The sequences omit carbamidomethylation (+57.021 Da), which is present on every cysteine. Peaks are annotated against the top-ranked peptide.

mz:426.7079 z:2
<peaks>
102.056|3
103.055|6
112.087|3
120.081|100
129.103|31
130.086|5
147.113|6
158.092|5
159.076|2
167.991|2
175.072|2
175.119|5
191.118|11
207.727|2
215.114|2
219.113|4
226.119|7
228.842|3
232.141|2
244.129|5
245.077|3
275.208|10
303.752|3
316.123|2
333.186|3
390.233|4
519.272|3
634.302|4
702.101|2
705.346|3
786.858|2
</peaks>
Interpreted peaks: [(120.081, "F immonium"), (129.103, "y1-H2O"), (191.118, "a2"), (275.208, "y2"), (147.113, "y1"), (244.129, "DK internal"), (130.086, "y1-NH3"), (219.113, "b2"), (634.302, "y5"), (390.233, "y3"), (245.077, "DE internal"), (102.056, "E immonium"), (705.346, "y6"), (519.272, "y4")]
Candidates:
  FADEDKK [confident, 99%]
Molecular formula: C37H57N9O14 | Theoretical neutral mass: 851.4025 Da | Mass error: -1.5 ppm | Matched intensity: 78% | Backbone bonds with an ion: 6 of 6 | Precursor neutral mass: 851.401 Da | Residues whose order the peaks leave open: none

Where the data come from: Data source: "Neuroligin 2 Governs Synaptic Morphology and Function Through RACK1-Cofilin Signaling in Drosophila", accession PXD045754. Organism(s): Drosophila melanogaster. Recorded for this sample: extract: affinity pull-down. Digestion enzyme: trypsin. Fragment spectra were generated by HCD and measured on Q Exactive.